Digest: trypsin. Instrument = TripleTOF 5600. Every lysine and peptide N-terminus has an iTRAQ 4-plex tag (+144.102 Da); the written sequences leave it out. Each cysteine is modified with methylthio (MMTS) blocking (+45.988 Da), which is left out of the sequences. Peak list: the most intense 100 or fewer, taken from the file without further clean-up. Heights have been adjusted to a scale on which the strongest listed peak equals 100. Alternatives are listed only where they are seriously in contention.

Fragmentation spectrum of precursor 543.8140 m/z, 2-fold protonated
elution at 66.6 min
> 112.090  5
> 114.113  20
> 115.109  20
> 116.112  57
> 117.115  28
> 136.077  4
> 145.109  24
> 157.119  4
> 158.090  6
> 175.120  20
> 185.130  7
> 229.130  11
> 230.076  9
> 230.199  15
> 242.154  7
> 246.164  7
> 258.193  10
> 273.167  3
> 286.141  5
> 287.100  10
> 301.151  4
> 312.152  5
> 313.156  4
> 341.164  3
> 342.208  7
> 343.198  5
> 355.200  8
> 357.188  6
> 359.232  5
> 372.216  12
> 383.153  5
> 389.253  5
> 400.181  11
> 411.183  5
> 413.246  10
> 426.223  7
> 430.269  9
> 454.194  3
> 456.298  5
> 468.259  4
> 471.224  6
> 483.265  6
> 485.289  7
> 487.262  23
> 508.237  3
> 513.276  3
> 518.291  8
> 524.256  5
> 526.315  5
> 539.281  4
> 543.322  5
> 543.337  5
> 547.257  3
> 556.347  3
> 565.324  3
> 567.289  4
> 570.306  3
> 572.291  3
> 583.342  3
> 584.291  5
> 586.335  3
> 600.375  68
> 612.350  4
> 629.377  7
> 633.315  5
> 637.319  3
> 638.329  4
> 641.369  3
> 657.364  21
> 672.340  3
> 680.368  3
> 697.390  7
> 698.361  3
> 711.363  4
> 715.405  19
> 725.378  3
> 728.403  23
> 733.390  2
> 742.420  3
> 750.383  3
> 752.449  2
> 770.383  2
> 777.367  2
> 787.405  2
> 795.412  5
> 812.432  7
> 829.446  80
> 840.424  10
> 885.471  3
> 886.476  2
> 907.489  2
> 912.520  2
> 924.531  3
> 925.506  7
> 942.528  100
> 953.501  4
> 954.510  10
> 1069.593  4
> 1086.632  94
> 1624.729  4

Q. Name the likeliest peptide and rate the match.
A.
1) LNDGIALAR (confidence 0.99)

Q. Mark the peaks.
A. 175.12 (y1) | 359.23 (y3) | 430.27 (y4) | 600.38 (y6) | 715.41 (y7) | 829.45 (y8) | 258.19 (b1) | 487.26 (b3) | 657.36 (b5) | 728.40 (b6) | 912.52 (b8) | 158.09 (y1-NH3) | 229.13 (y2-NH3) | 342.21 (y3-NH3) | 413.25 (y4-NH3) | 583.34 (y6-NH3) | 697.39 (y7-H2O) | 812.43 (y8-NH3) | 711.36 (b6-NH3) | 230.20 (a1) | 1086.63 (precursor) | 400.18 (int. NDGI) | 145.11 (intact tag) | 114.11 (reporter) | 115.11 (reporter) | 116.11 (reporter) | 117.12 (reporter)

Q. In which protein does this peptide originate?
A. YtxH domain-containing protein (DN052_14240, A0A2W1K0I4), residues 98 to 106.

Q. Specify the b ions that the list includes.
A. b1, b3, b5, b6 and b8.

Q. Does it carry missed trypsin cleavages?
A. No missed sites.

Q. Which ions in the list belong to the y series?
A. y1, y3, y4, y6, y7 and y8.